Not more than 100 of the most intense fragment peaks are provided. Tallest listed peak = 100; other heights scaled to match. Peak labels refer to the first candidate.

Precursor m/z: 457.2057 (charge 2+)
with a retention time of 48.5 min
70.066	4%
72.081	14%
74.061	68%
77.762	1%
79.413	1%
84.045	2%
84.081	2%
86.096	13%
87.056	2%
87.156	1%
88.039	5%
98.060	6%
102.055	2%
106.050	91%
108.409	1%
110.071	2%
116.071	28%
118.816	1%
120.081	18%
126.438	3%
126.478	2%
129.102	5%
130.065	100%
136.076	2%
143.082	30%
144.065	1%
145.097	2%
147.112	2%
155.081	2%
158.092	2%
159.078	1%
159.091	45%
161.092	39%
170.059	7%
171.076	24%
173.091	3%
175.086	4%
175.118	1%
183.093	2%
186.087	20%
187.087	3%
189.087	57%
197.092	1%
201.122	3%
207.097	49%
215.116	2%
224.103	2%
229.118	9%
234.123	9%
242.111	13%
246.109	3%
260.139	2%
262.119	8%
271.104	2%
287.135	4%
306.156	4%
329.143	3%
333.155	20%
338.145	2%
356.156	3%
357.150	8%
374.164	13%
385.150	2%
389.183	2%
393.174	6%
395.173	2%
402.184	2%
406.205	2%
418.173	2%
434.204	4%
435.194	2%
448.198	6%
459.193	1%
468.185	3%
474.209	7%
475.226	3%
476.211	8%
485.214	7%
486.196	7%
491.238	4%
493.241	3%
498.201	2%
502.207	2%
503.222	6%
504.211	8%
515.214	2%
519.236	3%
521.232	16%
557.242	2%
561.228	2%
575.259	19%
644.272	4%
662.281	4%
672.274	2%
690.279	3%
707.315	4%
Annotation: 74.061 (imm(T)); 87.056 (imm(N)); 88.039 (y1-H2O); 106.050 (y1); 120.081 (imm(F)); 145.097 (int(TA-CO)); 155.081 (int(TA-H2O)); 158.092 (int(AN-CO)); 159.091 (imm(W)); 161.092 (a2); 171.076 (b2-H2O); 173.091 (int(TA)); 186.087 (int(AN)); 189.087 (b2); 207.097 (y2); 234.123 (int(NF-CO)); 242.111 (b3-H2O); 262.119 (int(NF)); 287.135 (int(TAN)); 333.155 (int(ANF)); 356.156 (b4-H2O); 374.164 (b4); 393.174 (y3); 434.204 (int(TANF)); 448.198 (parent-H2O(2+)); 493.241 (a5); 503.222 (b5-H2O); 504.211 (b5-NH3); 519.236 (int(ANFW)); 521.232 (b5); 690.279 (b6-NH3); 707.315 (b6)
Rank 1: STANFWTS
ID confidence: almost certain, 98%
Modified residues: none
Calculated monoisotopic mass: 912.3977 Da
Precursor mass error: -1.0 ppm
Intensity explained: 60%
Backbone bonds with an ion: 5 of 7
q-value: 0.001
Species: Sordaria macrospora
Termini: one end was not made by the enzyme

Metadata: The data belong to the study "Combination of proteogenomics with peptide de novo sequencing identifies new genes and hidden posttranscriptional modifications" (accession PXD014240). The origin of the sample is Sordaria macrospora. Recorded for this sample: strain: R19027 (wild type); genotype: wild type; genome: PRJNA391581; material: mycelium; time: 7 days; medium: BMM liquid medium; method: trypsin digestion, pH 8. Cleavage enzyme: trypsin.